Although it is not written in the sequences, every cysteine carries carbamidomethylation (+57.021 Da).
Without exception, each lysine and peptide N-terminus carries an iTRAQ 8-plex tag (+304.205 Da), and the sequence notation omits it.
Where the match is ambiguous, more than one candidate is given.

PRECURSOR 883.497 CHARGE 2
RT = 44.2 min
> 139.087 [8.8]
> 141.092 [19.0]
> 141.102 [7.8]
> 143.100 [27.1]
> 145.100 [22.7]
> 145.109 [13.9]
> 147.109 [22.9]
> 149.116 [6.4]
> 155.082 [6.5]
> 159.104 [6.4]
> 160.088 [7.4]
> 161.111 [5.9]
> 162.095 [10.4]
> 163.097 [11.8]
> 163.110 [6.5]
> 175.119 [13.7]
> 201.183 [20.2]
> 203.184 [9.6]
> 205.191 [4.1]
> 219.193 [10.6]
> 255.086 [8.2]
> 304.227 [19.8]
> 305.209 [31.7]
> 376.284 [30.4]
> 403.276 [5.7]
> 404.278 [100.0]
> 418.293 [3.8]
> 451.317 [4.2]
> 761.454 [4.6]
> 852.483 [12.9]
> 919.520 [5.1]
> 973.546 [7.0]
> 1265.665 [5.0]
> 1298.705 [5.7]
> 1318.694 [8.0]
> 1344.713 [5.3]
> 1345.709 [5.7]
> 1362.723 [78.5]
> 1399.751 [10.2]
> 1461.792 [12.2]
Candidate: VPGTSTSATLTGLTR 90%
Calculated monoisotopic mass: 1764.9888 Da
Cleavages seen: 5 of 14
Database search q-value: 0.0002
Observed mass: 1764.979 Da
Order taken from the database: G3-T6, S7-A8, T9-T14
What each peak is: [(155.082, "PG internal"), (175.119, "y1"), (376.284, "a1"), (404.278, "b1"), (761.454, "y7"), (919.520, "y9"), (1265.665, "y13"), (1344.713, "y14-H2O"), (1345.709, "y14-NH3"), (1362.723, "y14")]

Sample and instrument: The biological source of the sample is Homo sapiens. Peptides were produced with trypsin as the protease. The instrument was Q Exactive.